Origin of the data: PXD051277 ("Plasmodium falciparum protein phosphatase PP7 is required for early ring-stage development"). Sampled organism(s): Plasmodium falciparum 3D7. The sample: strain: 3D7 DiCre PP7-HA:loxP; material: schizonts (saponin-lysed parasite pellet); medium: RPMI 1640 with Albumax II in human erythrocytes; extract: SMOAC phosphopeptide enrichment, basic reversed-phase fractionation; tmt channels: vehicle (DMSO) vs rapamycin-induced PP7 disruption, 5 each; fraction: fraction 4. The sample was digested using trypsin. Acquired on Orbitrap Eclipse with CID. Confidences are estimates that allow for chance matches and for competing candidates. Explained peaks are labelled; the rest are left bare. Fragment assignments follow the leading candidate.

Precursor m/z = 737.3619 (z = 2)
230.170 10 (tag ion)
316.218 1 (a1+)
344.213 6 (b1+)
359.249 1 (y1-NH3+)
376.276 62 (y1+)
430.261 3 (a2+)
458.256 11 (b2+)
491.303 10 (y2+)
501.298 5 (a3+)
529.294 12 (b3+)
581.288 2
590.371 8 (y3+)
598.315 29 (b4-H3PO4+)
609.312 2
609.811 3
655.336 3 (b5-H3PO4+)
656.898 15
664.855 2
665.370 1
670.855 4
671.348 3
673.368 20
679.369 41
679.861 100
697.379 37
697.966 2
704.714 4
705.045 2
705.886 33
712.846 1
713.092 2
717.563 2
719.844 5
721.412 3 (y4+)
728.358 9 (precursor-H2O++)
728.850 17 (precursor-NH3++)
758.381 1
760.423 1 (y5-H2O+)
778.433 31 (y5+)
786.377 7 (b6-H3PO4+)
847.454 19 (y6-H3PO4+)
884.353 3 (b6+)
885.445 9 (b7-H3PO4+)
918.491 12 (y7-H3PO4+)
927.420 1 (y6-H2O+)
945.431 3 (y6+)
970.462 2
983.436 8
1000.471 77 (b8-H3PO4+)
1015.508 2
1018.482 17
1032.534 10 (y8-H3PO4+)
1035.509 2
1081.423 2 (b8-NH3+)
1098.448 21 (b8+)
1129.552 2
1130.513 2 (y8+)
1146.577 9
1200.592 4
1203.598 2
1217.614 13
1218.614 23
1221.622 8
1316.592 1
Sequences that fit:
1. (+229.16)-NNAS(+79.97)GMVDK(+229.16): secure, 99%
Mods: a TMT 6/10/11-plex tag on the N-terminus, phosphorylation on S4 and a TMT 6/10/11-plex tag on K9
Chemical formula: C52[13C]8H103N14[15N]2O22PS
Intensity explained: 51%
Bond coverage: 8 of 8
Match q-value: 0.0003
Protein match: Novel putative transporter 1, putative (PF3D7_0104800, Q8I291)
Protein positions: 277-285
Neutral mass: 1472.709 Da